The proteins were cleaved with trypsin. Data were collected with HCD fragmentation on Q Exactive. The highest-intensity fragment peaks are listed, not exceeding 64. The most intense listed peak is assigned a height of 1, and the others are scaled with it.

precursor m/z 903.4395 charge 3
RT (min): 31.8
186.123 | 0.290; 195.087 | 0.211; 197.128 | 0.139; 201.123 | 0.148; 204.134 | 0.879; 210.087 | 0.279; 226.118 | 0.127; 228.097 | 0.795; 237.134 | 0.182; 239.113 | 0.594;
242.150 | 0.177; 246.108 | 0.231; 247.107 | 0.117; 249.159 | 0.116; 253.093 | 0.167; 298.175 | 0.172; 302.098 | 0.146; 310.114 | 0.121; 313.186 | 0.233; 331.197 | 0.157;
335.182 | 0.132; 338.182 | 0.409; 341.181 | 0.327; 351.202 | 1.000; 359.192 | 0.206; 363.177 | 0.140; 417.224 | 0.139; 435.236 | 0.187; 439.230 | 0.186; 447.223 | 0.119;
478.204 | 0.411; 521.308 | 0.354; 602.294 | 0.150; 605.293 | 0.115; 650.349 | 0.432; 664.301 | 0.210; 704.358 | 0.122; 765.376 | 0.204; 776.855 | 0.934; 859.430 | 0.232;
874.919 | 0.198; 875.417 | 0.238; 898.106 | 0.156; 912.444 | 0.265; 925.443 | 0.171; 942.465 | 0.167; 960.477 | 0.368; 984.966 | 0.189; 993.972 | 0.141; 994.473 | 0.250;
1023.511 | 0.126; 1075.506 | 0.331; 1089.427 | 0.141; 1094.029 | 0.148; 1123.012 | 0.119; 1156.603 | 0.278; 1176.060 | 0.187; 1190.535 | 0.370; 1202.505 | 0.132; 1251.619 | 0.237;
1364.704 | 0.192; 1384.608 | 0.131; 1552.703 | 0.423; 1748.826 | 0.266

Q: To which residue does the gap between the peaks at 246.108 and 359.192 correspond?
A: The gap is 113.084, which matches leucine or isoleucine (L/I), residue mass 113.084.

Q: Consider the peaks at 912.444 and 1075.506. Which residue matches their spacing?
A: Taking the difference yields 163.062, in agreement with tyrosine (Y), residue mass 163.063.

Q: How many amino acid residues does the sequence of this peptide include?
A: 25 residues in total.

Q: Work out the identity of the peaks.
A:
m/z 204.134: y2+ +GK
m/z 351.202: y3+ +F
m/z 521.308: y5+ +GL
m/z 650.349: y6+ +E
m/z 765.376: y7+ +D
m/z 912.444: y8+ +F
m/z 1075.506: y9+ +Y
m/z 1190.535: y10+ +D
m/z 664.301: y11++ +H
m/z 1384.608: y12+ +G
m/z 1552.703: y14+ +PA
m/z 776.855: y14++
m/z 1748.826: y16+ +PV
m/z 874.919: y16++
m/z 925.443: y17++ +T
m/z 993.972: y18++ +H
m/z 1094.029: y20++ +TV
m/z 246.108: b3+ +ASS
m/z 359.192: b4+ +L
m/z 859.430: b8+
m/z 960.477: b9+ +T
m/z 1156.603: b11+ +PV
m/z 1123.012: b21++
m/z 186.123: y2-H2O+
m/z 984.966: y18-H2O++
m/z 228.097: b3-H2O+
m/z 341.181: b4-H2O+
m/z 605.293: b6-H2O+
m/z 704.358: b7-H2O+
m/z 942.465: b9-H2O+
m/z 331.197: a4+
m/z 195.087: int(GH)
m/z 197.128: int(PV)
m/z 201.123: int(SL)
m/z 226.118: int(PAG)
m/z 237.134: int(VH)
m/z 239.113: int(HT)
m/z 253.093: int(HD)
m/z 298.175: int(TPV)
m/z 302.098: int(DEG)
m/z 310.114: int(GHD)
m/z 338.182: int(TVH)
m/z 363.177: int(PAGH)
m/z 435.236: int(VHTP)
m/z 439.230: int(TVHT)
m/z 447.223: int(EGLF)
m/z 478.204: int(PAGHD)
m/z 875.417: y16++ M+1
m/z 994.473: y18++ M+1

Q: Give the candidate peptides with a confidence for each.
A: ASSLYTVHTPVPAGHDYFDEGLFGK 99%

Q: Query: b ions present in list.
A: b3, b4, b8, b9, b11 and b21.

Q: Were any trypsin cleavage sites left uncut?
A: The peptide contains none.

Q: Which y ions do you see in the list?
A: y2, y3, y5, y6, y7, y8, y9, y10, y11, y12, y14, y16, y17, y18 and y20.